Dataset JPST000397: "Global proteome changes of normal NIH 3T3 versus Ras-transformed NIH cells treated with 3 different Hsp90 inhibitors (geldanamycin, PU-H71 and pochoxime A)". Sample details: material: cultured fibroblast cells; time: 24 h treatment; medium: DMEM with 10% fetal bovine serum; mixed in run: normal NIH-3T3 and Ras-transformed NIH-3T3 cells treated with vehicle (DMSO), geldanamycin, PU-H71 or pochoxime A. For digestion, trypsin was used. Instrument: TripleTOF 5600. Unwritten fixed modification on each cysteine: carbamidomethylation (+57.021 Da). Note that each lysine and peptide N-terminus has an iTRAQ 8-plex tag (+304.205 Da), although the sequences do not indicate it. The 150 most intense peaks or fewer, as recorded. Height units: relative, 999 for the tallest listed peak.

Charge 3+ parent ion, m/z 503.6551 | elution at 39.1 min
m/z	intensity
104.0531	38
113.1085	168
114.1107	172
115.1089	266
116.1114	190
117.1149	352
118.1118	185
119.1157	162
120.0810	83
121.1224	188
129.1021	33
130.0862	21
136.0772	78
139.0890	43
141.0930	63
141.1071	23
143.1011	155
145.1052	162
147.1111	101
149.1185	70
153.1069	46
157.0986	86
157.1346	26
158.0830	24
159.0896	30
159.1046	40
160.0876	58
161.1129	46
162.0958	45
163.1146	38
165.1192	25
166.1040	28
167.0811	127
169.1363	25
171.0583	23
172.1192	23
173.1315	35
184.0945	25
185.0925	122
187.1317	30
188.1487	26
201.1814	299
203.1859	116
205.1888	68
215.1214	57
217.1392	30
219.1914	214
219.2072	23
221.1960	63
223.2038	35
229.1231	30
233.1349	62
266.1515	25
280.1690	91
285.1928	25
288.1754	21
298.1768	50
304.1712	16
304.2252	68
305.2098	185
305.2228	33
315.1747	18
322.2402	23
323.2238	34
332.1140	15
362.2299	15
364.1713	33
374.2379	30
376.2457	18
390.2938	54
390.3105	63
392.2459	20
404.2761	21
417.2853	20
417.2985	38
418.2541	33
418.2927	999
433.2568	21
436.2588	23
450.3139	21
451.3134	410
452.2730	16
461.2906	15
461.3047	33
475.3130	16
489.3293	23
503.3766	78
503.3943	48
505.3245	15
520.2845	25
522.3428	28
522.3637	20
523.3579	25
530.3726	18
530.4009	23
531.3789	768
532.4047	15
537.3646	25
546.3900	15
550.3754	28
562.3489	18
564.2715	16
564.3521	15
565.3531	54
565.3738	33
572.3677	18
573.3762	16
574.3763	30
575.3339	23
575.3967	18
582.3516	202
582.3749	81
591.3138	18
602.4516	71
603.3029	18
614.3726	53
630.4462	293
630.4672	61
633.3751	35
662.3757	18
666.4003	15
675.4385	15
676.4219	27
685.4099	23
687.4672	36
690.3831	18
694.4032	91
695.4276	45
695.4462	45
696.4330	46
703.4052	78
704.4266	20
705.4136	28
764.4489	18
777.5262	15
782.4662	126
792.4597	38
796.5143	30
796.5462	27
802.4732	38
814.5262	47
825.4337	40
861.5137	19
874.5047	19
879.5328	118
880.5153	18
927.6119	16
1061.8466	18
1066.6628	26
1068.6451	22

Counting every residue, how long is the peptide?
Its length is 8 residues.

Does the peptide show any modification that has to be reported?
Nope.

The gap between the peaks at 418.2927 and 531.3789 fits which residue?
Subtraction gives 113.0862, which matches the residue mass of leucine or isoleucine (L/I) (113.0841).

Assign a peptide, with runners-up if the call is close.
LLVPSLMK
Probability correct: 0.99

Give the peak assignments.
451.3134 -> y1, 582.3516 -> y2, 695.4462 -> y3, 782.4662 -> y4, 879.5328 -> y5, 418.2927 -> b1, 531.3789 -> b2, 630.4462 -> b3, 814.5262 -> b5, 927.6119 -> b6, 764.4489 -> y4-H2O, 861.5137 -> y5-H2O, 796.5143 -> b5-H2O, 390.2938 -> a1, 602.4516 -> a3, 104.0531 -> imm(M), 305.2098 -> cleaved tag, 113.1085 -> reporter ion, 114.1107 -> reporter ion, 115.1089 -> reporter ion, 116.1114 -> reporter ion, 117.1149 -> reporter ion, 118.1118 -> reporter ion, 119.1157 -> reporter ion, 121.1224 -> reporter ion

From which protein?
Ubiquitin conjugation factor E4 B (Ube4b, Q9ES00), residues 836 to 843 (not unique: other genes encoding it, 1).

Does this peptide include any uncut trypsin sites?
Zero.

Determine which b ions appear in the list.
b1, b2, b3, b5 and b6.